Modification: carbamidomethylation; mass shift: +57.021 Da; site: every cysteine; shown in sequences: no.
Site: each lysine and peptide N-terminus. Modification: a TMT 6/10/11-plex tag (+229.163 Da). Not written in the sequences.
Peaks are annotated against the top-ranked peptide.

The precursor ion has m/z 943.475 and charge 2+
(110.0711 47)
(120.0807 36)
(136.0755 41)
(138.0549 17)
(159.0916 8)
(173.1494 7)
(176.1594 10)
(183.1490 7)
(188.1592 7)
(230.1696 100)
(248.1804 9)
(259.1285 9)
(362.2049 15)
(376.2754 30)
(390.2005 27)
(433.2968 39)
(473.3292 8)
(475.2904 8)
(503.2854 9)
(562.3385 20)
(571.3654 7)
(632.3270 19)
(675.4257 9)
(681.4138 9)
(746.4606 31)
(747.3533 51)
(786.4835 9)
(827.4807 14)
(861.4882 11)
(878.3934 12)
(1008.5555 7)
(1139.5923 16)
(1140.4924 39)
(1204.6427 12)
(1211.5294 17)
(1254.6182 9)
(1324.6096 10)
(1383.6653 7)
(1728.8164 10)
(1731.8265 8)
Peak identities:
376.2754 → y1 +K
433.2968 → y2 +G
562.3385 → y3 +E
675.4257 → y4 +L
746.4606 → y5 +A
861.4882 → y6 +D
1008.5555 → y7 +F
1139.5923 → y8 +M
1254.6182 → y9 +D
1383.6653 → y10 +E
390.2005 → b1 +C
503.2854 → b2 +L
632.3270 → b3 +E
747.3533 → b4 +D
878.3934 → b5 +M
1140.4924 → b7 +FD
1211.5294 → b8 +A
1324.6096 → b9 +L
362.2049 → a1
475.2904 → a2
120.0807 → imm(F)
230.1696 → cleaved tag
Hits: {"CLEDMFDALEGK": 0.99}
Mods: only the fixed ones | Theoretical neutral mass: 1884.9367 Da | Intensity explained: 69% | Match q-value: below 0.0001 | Source protein: Carnitine O-palmitoyltransferase 2, mitochondrial (Cpt2, P52825) | Organism: Mus musculus

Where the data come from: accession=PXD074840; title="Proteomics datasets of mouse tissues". The sample is from Mus musculus. Sample details: strain: C57BL/6N; sex: male and female mixed in TMT set. The enzyme used for digestion was trypsin. Spectra were acquired by HCD fragmentation; the instrument was Orbitrap Exploris 240.